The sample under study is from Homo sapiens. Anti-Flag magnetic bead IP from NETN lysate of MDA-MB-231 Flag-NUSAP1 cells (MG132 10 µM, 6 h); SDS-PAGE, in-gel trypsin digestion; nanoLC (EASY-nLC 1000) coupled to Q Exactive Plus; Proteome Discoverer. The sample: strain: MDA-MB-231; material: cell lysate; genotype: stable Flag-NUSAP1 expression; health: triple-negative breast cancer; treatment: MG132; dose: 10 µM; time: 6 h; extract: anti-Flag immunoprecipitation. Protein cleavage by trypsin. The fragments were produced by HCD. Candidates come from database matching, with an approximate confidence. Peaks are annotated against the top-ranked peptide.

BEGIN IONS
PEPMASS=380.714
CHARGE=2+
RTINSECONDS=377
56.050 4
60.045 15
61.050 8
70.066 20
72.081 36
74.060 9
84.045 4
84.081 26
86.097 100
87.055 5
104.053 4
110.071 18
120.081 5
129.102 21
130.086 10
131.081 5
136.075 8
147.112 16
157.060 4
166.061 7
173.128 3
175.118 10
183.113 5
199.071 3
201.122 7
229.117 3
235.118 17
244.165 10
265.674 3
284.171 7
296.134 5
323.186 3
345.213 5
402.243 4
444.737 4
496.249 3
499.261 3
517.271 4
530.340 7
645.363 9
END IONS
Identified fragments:
| m/z | ion |
|---|---|
| 86.097 | imm L/I |
| 84.081 | imm K-NH3 |
| 129.102 | y1-H2O |
| 70.066 | imm P |
| 147.112 | y1 |
| 60.045 | imm S |
| 244.165 | y2 |
| 130.086 | y1-NH3 |
| 74.060 | a1 |
| 517.271 | b5 |
| 84.045 | imm Q-NH3 |
Best match: TLSSQPK
P(correct): 35%
Lower-ranked matches: GETKTPK (10%); something else (55%)